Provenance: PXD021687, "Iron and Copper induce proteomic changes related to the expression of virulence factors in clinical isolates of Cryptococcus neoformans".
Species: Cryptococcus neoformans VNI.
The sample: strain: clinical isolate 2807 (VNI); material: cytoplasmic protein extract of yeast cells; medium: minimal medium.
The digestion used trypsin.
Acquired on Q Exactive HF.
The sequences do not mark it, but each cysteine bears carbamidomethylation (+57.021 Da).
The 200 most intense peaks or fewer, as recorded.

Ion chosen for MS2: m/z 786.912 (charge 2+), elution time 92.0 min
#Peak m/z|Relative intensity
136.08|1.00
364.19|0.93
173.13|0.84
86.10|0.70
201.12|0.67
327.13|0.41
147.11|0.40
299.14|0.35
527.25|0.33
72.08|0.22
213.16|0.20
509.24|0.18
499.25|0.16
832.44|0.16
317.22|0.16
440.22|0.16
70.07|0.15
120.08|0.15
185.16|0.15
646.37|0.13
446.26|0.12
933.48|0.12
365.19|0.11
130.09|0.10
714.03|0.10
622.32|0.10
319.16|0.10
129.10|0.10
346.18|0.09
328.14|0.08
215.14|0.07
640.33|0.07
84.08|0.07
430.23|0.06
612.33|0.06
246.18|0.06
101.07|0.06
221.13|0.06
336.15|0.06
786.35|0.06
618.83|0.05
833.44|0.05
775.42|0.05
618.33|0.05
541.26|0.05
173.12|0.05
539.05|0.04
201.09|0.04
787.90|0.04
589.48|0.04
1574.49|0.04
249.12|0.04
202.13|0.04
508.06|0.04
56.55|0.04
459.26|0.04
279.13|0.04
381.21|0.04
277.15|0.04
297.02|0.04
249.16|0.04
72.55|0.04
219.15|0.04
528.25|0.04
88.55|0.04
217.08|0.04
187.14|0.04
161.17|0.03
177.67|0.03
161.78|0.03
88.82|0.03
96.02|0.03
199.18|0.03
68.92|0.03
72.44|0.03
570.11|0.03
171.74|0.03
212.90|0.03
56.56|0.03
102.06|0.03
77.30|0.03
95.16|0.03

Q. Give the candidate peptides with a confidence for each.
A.
1. SIYYLTGESLEAVK [very high]

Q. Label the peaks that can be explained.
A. immonium V 72.08, immonium K-NH3 84.08, immonium L/I 86.10, immonium E 102.06, y1-H2O 129.10, y1-NH3 130.09, immonium Y 136.08, y1 147.11, a2 173.13, internal LT-CO 187.14, internal EA 201.09, b2 201.12, b2 M+1 202.13, internal LT 215.14, internal ES 217.08, y2 246.18, internal IY-CO 249.16, internal IY 277.15, internal YY-CO 299.14, y3 317.22, internal YY 327.13, internal YY M+1 328.14, b3-H2O 346.18, b3 364.19, b3 M+1 365.19, internal IYY 440.22, y4 446.26, a4 499.25, b4-H2O 509.24, b4 527.25, b4 M+1 528.25, internal YYLT 541.26, a5 612.33, b5-H2O 622.32, b5 640.33, y6 646.37, y7 775.42, y8 832.44, y8 M+1 833.44, y9 933.48